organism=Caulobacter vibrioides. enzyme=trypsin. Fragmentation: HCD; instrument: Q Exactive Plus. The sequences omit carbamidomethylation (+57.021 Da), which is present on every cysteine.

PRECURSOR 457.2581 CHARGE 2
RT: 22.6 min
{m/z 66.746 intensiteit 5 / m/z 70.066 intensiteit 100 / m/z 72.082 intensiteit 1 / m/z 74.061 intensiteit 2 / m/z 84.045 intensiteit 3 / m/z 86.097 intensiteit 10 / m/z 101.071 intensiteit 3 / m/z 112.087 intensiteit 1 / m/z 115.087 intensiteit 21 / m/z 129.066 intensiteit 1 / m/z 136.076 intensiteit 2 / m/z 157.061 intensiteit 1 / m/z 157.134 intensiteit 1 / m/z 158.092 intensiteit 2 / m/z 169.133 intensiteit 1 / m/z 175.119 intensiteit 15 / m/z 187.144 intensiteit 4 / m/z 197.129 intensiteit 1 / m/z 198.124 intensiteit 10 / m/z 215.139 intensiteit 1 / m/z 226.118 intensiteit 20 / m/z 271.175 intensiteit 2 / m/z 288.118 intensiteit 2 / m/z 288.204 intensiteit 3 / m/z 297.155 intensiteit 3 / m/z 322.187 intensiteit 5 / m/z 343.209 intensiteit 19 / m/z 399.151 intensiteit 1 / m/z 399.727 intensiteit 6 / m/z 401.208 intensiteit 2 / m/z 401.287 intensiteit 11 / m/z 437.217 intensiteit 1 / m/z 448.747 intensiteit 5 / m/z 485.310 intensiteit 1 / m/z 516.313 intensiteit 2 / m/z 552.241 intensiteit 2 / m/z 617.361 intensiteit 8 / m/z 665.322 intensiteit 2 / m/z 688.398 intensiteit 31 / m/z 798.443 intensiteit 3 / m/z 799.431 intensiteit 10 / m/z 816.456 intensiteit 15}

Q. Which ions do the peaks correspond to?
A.
70.066	immonium P
74.061	immonium T
84.045	immonium Q-NH3
86.097	immonium L/I
101.071	immonium Q
112.087	immonium R-NH3
158.092	y1-NH3
175.119	y1
198.124	a2
226.118	b2
271.175	y2-NH3
288.118	int. ATD
288.204	y2
297.155	b3
399.727	y7-H2O 2+
401.287	y3
448.747	prec-NH3 2+
516.313	y4
617.361	y5
688.398	y6
798.443	y7-H2O
799.431	y7-NH3
816.456	y7

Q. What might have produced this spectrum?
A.
* PQATDLIR, confident

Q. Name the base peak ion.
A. The peak at m/z 70.066 is the ion immonium P, which here means the immonium ion of proline.

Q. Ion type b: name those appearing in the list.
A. b2 and b3.

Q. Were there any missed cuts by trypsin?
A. No missed cleavages.